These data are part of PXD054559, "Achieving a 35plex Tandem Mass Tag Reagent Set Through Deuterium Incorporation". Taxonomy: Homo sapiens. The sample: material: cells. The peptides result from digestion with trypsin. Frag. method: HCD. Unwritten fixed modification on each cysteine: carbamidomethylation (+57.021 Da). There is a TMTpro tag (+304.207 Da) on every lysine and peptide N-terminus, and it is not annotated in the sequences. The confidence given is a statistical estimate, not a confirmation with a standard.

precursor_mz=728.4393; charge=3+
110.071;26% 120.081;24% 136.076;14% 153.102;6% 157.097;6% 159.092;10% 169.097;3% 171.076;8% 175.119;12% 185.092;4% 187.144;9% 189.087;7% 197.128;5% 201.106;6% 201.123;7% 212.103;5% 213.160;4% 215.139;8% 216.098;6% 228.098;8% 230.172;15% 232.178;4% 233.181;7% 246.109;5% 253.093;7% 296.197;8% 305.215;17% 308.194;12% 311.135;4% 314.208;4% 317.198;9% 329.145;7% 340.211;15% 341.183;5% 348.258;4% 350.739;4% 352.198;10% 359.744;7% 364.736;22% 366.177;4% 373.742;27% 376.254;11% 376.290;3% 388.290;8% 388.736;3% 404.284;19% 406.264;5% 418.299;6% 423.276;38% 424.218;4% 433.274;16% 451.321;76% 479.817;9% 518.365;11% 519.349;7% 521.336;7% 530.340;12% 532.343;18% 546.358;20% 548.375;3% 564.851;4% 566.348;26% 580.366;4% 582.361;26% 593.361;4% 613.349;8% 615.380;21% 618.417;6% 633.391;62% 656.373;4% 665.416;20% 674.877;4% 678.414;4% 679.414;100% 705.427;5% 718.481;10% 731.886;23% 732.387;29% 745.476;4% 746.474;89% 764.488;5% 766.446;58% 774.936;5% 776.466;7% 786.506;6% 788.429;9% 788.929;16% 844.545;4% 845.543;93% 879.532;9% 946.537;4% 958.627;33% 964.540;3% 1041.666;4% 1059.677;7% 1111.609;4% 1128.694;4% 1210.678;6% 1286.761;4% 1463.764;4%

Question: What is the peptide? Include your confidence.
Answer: VQTIVLTSGTLSPMK
Probability: 99%

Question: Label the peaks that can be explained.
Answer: 157.10 = int SP-CO; 171.08 = int TS-H2O; 185.09 = int SP; 187.14 = int TI-CO; 189.09 = int TS; 197.13 = int TI-H2O; 201.12 = int LS; 213.16 = int IV; 215.14 = int TI; 228.10 = int TSG-H2O; 246.11 = int TSG; 296.20 = int TIV-H2O; 305.22 = cleaved tag; 314.21 = int TIV; 340.21 = y3(2+); 376.29 = a1; 404.28 = b1; 451.32 = y1; 532.34 = b2; 582.36 = y2; 613.35 = y9(2+); 615.38 = b3-H2O; 633.39 = b3; 679.41 = y3; 718.48 = a4; 746.47 = b4; 766.45 = y4; 845.54 = b5; 879.53 = y5; 958.63 = b6; 1041.67 = b7-H2O; 1059.68 = b7; 1128.69 = b8-H2O; 1286.76 = b10-H2O

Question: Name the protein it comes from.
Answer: Fanconi anemia group J protein (BRIP1, Q9BX63), residues 607 to 621.

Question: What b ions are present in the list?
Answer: b1, b2, b3, b4, b5, b6 and b7.

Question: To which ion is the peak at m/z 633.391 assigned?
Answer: m/z 633.391 is assigned as b3, that is, the first 3 residues (VQT), charge 1+.

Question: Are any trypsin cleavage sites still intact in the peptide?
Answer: No.